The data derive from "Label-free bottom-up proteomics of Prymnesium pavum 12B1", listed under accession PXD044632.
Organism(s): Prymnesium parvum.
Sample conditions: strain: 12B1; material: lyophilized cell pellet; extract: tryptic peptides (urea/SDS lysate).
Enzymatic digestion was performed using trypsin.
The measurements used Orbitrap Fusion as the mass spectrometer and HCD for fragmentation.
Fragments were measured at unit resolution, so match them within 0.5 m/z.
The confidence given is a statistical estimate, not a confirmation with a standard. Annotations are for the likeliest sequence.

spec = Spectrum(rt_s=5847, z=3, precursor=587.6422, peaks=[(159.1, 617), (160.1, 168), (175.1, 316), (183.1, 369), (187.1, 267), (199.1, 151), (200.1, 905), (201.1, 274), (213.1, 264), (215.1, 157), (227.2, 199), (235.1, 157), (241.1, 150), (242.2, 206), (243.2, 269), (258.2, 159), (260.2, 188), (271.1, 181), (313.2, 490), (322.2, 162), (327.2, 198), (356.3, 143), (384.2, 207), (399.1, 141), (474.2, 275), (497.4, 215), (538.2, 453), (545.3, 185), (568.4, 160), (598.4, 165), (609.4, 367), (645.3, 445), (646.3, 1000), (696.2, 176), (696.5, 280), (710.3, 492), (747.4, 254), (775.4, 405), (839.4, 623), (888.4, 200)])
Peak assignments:
175.1	y1 +R
322.2	y2 +M(+15.99)
538.2	y4 +SE
609.4	y5 +A
710.3	y6 +T
839.4	y7 +E
200.1	b2 +AQ
313.2	b3 +I
497.4	b5 +LA
568.4	b6 +A
696.5	b8 +AG
183.1	b2-NH3
Top hit: AQILAAAGIIETASEM(+15.99)R - high
Modified residues: oxidation on M16
Formula: C74H129N21O26S
Error: -5.1 ppm
Matched intensity: 40%
Cleavages seen: 11 of 16
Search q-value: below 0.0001
Source protein: Uncharacterized protein (AB1Y20_018575, A0AB34JQB4)
Residues: 126-142
Organism: Prymnesium parvum